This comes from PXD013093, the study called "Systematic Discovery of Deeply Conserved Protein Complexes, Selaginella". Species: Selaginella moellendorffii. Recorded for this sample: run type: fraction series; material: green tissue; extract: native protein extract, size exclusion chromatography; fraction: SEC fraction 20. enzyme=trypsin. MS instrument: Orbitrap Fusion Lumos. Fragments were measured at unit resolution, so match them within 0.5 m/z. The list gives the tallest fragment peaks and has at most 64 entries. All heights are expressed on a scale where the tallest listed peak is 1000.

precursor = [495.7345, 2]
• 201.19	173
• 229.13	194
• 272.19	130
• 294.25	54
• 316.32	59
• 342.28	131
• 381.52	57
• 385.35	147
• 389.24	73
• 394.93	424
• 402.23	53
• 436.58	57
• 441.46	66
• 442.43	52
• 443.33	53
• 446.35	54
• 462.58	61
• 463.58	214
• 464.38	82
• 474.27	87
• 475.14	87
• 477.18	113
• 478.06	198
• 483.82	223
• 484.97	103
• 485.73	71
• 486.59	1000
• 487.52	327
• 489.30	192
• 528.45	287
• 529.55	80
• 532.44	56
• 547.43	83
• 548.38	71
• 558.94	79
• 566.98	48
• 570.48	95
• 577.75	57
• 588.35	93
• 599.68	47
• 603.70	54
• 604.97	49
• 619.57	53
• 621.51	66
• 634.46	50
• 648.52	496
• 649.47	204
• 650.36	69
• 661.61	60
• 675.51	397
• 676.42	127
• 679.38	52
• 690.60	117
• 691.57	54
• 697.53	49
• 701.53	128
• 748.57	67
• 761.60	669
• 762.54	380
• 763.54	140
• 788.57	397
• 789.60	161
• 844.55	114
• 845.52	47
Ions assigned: 294.25: y(2) | 441.46: y(3) | 528.45: y(4) | 675.51: y(5) | 788.57: y(6) | 394.93: y(6)++ | 316.32: b(3) | 697.53: b(6) | 844.55: b(7) | 532.44: b(5)-H2O | 679.38: b(6)-H2O | 486.59: prec-H2O++ | 529.55: y(4) M+1 | 676.42: y(5) M+1 | 789.60: y(6) M+1 | 845.52: b(7) M+1
Likeliest peptide: SDIM[Oxidation]SFFK
Assignment confidence: secure
Modified residues: oxidation on M4 | Mass error: +1.6 ppm | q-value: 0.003 | From protein: Phosphatase PP2A regulatory subunit A/Splicing factor 3B subunit 1-like HEAT repeat domain-containing protein (SELMODRAFT_232183, D8RS10) | Residues: 199-206 | Protein's organism: Selaginella moellendorffii | Precursor neutral mass: 989.454 Da | Order not fixed by the main ion series: S1-D2